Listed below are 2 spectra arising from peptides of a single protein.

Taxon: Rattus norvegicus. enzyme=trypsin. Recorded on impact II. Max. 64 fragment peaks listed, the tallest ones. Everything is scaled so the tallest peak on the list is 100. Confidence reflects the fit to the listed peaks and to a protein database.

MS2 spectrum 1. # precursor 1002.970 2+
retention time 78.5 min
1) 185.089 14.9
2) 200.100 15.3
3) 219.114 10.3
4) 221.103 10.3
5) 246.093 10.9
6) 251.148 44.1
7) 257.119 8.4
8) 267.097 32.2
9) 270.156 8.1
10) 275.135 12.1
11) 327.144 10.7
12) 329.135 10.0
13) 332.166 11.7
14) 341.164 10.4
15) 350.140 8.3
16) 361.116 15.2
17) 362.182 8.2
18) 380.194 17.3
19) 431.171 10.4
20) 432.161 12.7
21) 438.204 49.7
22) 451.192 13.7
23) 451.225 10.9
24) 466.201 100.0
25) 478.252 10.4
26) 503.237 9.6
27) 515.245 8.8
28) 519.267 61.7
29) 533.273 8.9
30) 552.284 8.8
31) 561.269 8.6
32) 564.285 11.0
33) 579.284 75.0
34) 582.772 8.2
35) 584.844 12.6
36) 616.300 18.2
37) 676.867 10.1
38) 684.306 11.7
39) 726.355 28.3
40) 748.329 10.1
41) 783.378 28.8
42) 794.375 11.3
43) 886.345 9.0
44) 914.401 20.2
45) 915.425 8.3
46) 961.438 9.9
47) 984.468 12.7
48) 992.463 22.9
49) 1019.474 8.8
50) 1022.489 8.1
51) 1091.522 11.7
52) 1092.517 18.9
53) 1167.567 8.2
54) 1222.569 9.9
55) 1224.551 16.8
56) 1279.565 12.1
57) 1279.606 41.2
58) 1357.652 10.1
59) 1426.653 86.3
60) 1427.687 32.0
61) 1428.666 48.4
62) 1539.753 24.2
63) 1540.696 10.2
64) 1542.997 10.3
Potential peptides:
#1 AQEHIFGMVLMNDWSAR	99%
Peaks accounted for: b4 (466.201), y12 (1426.653), b5 (579.284), y4 (519.267), internal-HI (251.148), y11 (1279.606), b7 (783.378), b6 (726.355), y13 (1539.753), y8 (992.463), internal-EHI (380.194), b2 (200.100), internal-MND (361.116), y9 (1091.522), internal-MN (246.093), y6 (748.329), y10 (1222.569), b5-H2O (561.269), internal-EHI-H2O (362.182)

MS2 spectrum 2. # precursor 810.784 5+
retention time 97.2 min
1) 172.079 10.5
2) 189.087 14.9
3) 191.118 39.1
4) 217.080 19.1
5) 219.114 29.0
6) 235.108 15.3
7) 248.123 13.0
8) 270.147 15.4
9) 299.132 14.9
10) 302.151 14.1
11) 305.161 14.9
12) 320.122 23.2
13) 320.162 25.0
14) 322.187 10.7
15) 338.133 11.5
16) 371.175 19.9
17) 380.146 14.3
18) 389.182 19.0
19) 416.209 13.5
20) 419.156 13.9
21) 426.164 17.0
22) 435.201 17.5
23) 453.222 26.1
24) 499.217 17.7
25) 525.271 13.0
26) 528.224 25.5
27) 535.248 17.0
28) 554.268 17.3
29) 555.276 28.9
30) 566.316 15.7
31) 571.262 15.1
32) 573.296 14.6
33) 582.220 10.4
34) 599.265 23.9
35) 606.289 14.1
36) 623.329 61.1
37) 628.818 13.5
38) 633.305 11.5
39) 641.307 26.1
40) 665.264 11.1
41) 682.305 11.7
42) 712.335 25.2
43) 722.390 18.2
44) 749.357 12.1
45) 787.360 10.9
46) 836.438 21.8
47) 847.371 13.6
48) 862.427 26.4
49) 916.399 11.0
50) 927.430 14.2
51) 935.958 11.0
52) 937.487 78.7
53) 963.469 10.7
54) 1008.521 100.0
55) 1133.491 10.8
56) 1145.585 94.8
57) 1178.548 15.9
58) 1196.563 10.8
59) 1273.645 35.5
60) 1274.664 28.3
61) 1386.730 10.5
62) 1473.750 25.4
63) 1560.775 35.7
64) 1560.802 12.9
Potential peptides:
#1 AFTSQASATMHLPATIGDYTDFYSSLQHATNVGIMFR	99%
Peaks accounted for: y9 (1008.521), y10 (1145.585), y8 (937.487), y5 (623.329), a2 (191.118), y11 (1273.645), b2 (219.114), internal-PATIGD (555.276), y15 2+ (862.427), y3 (453.222), y13 (1473.750), b3 (320.162), internal-YSS-H2O (320.122), y7 (836.438), internal-TD (217.080), b4-H2O (389.182), y6 (722.390), b5 (535.248), internal-DFY (426.164), y4 (566.316), internal-TS (189.087), y2-NH3 (305.161), y10 2+ (573.296), internal-DYT (380.146), b6 (606.289), b3-H2O (302.151), internal-SSLQ (416.209), y11-NH3 2+ (628.818), y14 (1560.802), b15-H2O 2+ (749.357), internal-YSS (338.133), y16 2+ (935.958), b11 (1133.491), y2 (322.187), y12 (1386.730)

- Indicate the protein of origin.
  Fumarylacetoacetase (Fah, P25093).

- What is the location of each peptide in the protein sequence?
  AFTSQASATMHLPATIGDYTDFYSSLQHATNVGIMFR (106-142), AQEHIFGMVLMNDWSAR (221-237).

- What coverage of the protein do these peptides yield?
  The sequence coverage is 54 of 419 residues, equal to 13%.